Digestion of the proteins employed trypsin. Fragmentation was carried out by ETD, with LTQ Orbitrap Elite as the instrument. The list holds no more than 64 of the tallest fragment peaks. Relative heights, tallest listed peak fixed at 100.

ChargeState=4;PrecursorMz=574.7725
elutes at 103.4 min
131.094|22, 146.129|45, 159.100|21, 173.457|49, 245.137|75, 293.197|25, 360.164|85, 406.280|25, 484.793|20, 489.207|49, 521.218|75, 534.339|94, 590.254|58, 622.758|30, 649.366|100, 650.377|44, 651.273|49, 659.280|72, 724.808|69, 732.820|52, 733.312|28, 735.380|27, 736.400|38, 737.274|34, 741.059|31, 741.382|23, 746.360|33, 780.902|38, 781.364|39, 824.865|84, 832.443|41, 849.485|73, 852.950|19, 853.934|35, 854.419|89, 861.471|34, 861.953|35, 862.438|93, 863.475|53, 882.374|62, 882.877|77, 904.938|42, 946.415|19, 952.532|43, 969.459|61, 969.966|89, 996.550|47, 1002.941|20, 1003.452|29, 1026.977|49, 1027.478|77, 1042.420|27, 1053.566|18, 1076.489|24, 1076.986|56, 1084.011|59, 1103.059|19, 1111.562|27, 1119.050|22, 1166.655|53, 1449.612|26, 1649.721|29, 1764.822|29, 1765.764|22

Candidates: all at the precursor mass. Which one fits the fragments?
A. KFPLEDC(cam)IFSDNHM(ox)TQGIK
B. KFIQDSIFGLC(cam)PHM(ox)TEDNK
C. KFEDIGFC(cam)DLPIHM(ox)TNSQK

B: KFIQDSIFGLC(cam)PHM(ox)TEDNK. Matches among the c and z ions: 7 for A, 29 for B and 6 for C.

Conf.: secure
Identified fragments: {"131.094": "z1", "146.129": "c1", "245.137": "z2", "293.197": "c2", "360.164": "z3", "406.280": "c3", "489.207": "z4", "534.339": "c4", "590.254": "z5", "622.758": "z10²⁺", "649.366": "c5", "651.273": "z11²⁺", "724.808": "z12²⁺", "736.400": "c6", "780.902": "c13²⁺", "824.865": "z14²⁺", "849.485": "c7", "854.419": "c14²⁺", "882.374": "z15²⁺", "882.877": "z15²⁺ iso1", "904.938": "c15²⁺", "946.415": "z16²⁺", "969.459": "c16²⁺", "969.966": "c16²⁺ iso1", "996.550": "c8", "1002.941": "z17²⁺", "1003.452": "z17²⁺ iso1", "1026.977": "c17²⁺", "1027.478": "c17²⁺ iso1", "1053.566": "c9", "1076.489": "z18²⁺", "1076.986": "z18²⁺ iso1", "1084.011": "c18²⁺", "1166.655": "c10", "1449.612": "z12+H", "1649.721": "z14+H"}